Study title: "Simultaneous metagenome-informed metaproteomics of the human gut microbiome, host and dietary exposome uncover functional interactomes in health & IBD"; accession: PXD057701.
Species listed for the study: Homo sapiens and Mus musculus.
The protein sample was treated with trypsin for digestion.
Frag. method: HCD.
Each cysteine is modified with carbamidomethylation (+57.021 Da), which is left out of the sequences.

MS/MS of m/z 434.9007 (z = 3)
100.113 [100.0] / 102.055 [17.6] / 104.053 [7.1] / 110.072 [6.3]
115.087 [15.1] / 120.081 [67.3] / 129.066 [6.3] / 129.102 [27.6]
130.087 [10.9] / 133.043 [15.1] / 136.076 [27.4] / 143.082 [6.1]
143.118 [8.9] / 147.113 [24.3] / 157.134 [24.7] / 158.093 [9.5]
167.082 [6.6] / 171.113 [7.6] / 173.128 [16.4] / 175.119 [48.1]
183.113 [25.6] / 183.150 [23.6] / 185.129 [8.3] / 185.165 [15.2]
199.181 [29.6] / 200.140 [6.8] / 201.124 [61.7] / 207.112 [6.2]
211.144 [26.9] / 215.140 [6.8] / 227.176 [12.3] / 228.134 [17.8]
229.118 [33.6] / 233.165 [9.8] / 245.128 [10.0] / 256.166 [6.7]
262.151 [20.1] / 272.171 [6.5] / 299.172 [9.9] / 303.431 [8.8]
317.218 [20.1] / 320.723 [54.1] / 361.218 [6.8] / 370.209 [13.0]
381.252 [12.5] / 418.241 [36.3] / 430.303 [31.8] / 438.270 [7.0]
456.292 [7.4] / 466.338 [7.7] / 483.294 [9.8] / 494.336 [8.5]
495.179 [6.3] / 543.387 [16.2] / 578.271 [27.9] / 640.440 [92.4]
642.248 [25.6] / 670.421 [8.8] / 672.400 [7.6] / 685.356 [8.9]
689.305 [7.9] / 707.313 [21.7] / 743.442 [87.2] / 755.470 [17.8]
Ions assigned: E immonium (102.055); a2 (115.087); C(cam) immonium (133.043); b2 (143.082); y1-NH3 (158.093); y1 (175.119); y2-NH3 (245.128); b3 (256.166); y2 (262.151); y3 (361.218); b4 (370.209); y4 (418.241); b5 (483.294); y5 (578.271); y6-H2O (689.305); y6 (707.313)
Top hit: AALNLLECGVSR
Chance of being right: 0.99
Formula: C54H95N17O18S; Monoisotopic mass: 1301.6762 Da; Bonds covered: 10 of 11; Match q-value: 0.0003; From protein: Peptidoglycan recognition protein 1 (Pglyrp1, O88593); Residues: 134-145; Neutral mass: 1301.680 Da; Order not shown by the fragments: none